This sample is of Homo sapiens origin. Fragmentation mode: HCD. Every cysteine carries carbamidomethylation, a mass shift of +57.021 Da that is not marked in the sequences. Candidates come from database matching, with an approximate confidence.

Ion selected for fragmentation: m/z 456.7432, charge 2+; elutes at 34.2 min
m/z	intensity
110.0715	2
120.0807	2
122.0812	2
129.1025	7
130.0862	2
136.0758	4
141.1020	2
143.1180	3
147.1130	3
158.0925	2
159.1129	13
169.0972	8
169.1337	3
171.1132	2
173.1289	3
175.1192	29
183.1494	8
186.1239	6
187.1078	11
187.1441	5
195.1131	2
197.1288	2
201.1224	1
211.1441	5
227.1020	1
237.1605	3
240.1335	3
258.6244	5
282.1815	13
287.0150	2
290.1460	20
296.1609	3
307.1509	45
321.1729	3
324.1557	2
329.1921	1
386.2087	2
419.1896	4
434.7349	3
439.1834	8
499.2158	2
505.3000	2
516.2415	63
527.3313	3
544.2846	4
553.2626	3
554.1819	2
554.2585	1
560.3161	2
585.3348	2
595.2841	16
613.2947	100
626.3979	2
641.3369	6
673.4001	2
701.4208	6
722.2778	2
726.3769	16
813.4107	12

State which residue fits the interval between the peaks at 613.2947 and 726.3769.
Spacing 113.0822 -> leucine or isoleucine (L/I), residue mass 113.0841.

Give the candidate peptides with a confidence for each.
VSLPPEDR
Reliability: high
Runners-up: none

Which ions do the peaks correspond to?
158.09 = y1-NH3; 159.11 = a2; 169.10 = b2-H2O; 173.13 = int. SL-CO; 175.12 = y1; 183.15 = int. LP-CO; 187.11 = b2; 195.11 = int. PP; 201.12 = int. SL; 211.14 = int. LP; 227.10 = int. PE; 258.62 = y4^2; 282.18 = b3-H2O; 290.15 = y2; 307.15 = y5^2; 324.16 = int. PPE; 419.19 = y3; 439.18 = int. PPED; 499.22 = y4-NH3; 516.24 = y4; 595.28 = y5-H2O; 613.29 = y5; 726.38 = y6; 813.41 = y7

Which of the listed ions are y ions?
y1, y2, y3, y4, y5, y6 and y7.

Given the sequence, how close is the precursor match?
The error is +0.7 ppm, given a calculated m/z of 456.7429.

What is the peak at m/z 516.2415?
Assignment for m/z 516.2415: y4, i.e. the last 4 residues (PEDR), charge 1+.

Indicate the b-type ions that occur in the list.
b2.